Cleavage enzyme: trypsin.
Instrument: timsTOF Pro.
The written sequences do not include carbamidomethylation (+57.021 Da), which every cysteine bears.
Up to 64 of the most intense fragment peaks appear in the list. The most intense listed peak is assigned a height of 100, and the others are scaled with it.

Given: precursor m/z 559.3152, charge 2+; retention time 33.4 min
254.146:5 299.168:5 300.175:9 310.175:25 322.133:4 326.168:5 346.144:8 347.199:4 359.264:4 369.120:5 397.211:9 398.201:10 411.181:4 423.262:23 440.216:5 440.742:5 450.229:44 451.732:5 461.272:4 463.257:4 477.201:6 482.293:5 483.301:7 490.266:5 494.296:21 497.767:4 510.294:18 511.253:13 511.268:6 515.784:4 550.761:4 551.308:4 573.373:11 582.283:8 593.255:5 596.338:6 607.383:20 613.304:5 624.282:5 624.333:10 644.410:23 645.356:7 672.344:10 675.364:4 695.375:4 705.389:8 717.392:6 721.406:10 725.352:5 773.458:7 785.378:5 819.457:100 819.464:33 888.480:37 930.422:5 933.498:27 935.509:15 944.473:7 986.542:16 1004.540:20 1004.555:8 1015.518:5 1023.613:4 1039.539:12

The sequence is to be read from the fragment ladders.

For the precursor at m/z 559.3152 in charge state 2+, the neutral mass is 1116.616 Da.

y ions, from the C-terminus, starting at water plus a proton (19.018):
y2 310.175: +291.157 = maybe K + Y; order not shown
y3 423.262: +113.087 = L/I
y4 494.296: +71.034 = A
y5 607.383: +113.087 = L/I
y7 819.464: +212.081 = maybe D + P; order not shown
y8 933.498: +114.034 = N
y9 1004.540: +71.042 = A
What remains between the final y ion and the whole peptide (MH+)? 113.08 = L/I

b series (read from the N-terminus; start 1.007, a proton):
b? 299.168: +298.161 = a gap that this step does not resolve
b? 511.253: +212.085 = maybe D + P; order not shown
b? 624.333: +113.080 = L/I
b? 695.375: +71.042 = A
Taking water and the last b ion from MH+ leaves 404.24 = a gap that this step does not resolve

Reading, N- to C-terminus: LAN<212.085>LAL<291.157> (unresolved stretches are given as masses). I and L are not distinguished.

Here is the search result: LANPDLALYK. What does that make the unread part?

PD weighs 212.080, for the gap of 212.085.
YK weighs 291.158, for the gap of 291.157.
Peptide mass: 1116.618 Da (calculated).

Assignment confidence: near certain, 99%
Fragment ions: b(3) 299.168, y(2) 310.175, PDL internal 326.168, y(3) 423.262, NPDL internal 440.216, LALY internal 461.272, y(4) 494.296, PDLAL internal 510.294, b(5) 511.253, a(6) 596.338, y(5) 607.383, b(6) 624.333, b(7) 695.375, y(6)-NH3 705.389, y(7) 819.464, y(8) 933.498, y(9)-H2O 986.542, y(9) 1004.540